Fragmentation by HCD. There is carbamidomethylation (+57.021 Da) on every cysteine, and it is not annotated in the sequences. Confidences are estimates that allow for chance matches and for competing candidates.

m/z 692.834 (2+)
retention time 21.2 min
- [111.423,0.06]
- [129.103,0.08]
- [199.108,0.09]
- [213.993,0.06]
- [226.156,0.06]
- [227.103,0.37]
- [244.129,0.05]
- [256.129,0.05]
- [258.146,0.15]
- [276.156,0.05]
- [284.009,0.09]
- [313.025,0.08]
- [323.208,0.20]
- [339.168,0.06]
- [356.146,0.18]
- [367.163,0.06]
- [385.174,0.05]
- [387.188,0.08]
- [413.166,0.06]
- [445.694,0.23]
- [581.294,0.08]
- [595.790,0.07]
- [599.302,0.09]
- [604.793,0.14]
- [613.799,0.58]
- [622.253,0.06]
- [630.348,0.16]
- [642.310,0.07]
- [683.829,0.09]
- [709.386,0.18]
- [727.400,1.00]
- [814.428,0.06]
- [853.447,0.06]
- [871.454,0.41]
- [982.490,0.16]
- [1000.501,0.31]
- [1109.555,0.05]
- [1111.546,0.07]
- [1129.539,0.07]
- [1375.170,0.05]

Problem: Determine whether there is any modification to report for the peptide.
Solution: No reportable modification.

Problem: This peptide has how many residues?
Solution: 13 amino acid residues.

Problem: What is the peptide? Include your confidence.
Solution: TGPEEGSPPKEEK (confident, 99%)

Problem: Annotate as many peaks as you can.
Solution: 276.156: y2+; 630.348: y5+; 727.400: y6+; 814.428: y7+; 871.454: y8+; 1000.501: y9+; 1129.539: y10+; 613.799: y11++; 642.310: y12++; 256.129: b3+; 385.174: b4+; 129.103: y1-H2O+; 258.146: y2-H2O+; 387.188: y3-H2O+; 709.386: y6-H2O+; 853.447: y8-H2O+; 982.490: y9-H2O+; 604.793: y11-H2O++; 367.163: b4-H2O+; 683.829: precursor-H2O++; 199.108: internal-PE-CO; 226.156: internal-PK; 227.103: internal-PE; 323.208: internal-PPK; 339.168: internal-GSPP; 356.146: internal-PEE; 413.166: internal-GPEE; 581.294: internal-PPKEE

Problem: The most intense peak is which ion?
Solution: Peak m/z 727.400 -> y6+: the last 6 residues (PPKEEK), charge 1+.

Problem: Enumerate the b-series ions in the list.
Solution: b3 and b4.

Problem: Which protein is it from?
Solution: Trans-Golgi network integral membrane protein 2 (TGOLN2, O43493), residues 331 to 343.

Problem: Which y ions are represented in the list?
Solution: y2, y5, y6, y7, y8, y9, y10, y11 and y12.